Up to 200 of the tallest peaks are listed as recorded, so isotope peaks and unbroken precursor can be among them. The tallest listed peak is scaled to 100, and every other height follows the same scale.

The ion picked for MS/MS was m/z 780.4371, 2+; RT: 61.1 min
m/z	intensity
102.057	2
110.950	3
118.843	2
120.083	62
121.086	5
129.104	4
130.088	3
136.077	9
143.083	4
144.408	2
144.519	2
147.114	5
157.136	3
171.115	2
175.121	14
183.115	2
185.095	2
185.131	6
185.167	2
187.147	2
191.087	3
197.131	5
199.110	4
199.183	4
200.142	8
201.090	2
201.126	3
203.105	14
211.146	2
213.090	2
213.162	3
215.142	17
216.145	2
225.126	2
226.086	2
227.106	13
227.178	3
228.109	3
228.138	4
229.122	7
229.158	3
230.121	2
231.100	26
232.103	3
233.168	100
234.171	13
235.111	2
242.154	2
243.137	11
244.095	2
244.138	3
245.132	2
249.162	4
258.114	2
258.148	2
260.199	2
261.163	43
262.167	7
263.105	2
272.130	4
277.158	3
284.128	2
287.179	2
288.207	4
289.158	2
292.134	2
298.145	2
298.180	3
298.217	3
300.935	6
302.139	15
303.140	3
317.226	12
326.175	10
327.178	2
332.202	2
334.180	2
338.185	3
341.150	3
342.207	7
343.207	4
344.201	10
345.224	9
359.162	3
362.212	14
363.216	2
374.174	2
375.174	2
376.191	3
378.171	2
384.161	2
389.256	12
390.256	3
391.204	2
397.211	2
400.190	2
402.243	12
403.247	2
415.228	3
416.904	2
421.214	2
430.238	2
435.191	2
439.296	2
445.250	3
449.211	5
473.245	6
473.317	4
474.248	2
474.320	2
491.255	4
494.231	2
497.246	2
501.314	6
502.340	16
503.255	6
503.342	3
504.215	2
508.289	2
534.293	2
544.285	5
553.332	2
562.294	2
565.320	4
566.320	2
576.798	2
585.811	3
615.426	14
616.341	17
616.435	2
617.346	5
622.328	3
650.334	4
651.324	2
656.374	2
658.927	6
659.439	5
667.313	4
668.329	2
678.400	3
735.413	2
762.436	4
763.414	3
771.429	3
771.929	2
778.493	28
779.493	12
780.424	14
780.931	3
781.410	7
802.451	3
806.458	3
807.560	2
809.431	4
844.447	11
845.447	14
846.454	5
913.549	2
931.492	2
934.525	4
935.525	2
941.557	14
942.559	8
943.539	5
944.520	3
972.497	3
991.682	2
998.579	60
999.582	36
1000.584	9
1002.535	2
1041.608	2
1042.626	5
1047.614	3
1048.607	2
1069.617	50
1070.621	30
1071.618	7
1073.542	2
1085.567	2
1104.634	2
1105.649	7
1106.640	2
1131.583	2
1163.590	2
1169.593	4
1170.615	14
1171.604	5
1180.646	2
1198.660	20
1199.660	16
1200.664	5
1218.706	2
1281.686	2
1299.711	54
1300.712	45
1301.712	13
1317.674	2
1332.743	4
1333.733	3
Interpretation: NIDGLLQQIGGIYR
Match probability: 0.65
Measured neutral mass: 1558.860 Da
Identified fragments: 136.077: Y immonium | 175.121: y1 | 200.142: a2 | 228.138: b2 | 338.185: y2 | 400.190: b4 | 508.289: y4 | 565.320: y5 | 566.320: y5 iso1 | 678.400: y6 | 771.429: precursor-H2O++ | 771.929: precursor-H2O++ iso1 | 806.458: y7 | 934.525: y8 | 935.525: y8 iso1 | 1047.614: y9 | 1332.743: y12

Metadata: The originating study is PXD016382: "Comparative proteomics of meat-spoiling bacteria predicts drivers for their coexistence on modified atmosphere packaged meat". Experimental condition: material: bacterial cells; medium: meat simulation medium; time: exponential growth phase. Proteins were subjected to digestion with trypsin. Spectra were recorded on Q Exactive HF-X using HCD fragmentation.